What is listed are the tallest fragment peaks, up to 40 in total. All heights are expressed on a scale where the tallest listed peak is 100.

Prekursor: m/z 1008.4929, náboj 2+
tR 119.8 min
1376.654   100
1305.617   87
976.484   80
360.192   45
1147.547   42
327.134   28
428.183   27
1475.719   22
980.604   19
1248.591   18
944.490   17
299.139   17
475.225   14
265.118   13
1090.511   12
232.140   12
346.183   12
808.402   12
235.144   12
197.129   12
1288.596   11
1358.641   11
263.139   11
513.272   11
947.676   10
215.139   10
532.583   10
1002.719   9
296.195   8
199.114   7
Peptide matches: {"ITYYVAGTGNPASFVENGR": "confident"}
PTMs: none
Monoisotopic mass: 2014.9749 Da
Precursor mass error: -1.8 ppm
Explained intensity: 85%
Bond coverage: 11 of 18
Taxon: Chlorobaculum tepidum
Interpreted peaks:
1376.654   100 <y14>
1305.617   87 <y13>
976.484   80 <y9>
360.192   45 <b3-H2O>
1147.547   42 <y11>
327.134   28 <int(YY)>
428.183   27 <int(TYY)>
1475.719   22 <y15>
980.604   19 <?>
1248.591   18 <y12>
944.490   17 <?>
299.139   17 <int(YY-CO)>
475.225   14 <y4>
265.118   13 <int(TY)>
1090.511   12 <?>
232.140   12 <y2>
346.183   12 <y3>
808.402   12 <y7>
235.144   12 <int(YV-CO)>
197.129   12 <b2-H2O>
1288.596   11 <y13-NH3>
1358.641   11 <y14-H2O>
263.139   11 <int(YV)>
513.272   11 <?>
947.676   10 <?>
215.139   10 <b2>
532.583   10 <?>
1002.719   9 <?>
296.195   8 <?>
199.114   7 <?>

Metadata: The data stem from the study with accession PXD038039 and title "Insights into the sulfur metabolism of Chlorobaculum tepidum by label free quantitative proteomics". The biological material was derived from Chlorobaculum tepidum TLS. Sample conditions: material: whole cell lysate; time: 40 hours post incubation. Proteolysis was carried out with trypsin. The method of fragmentation was HCD.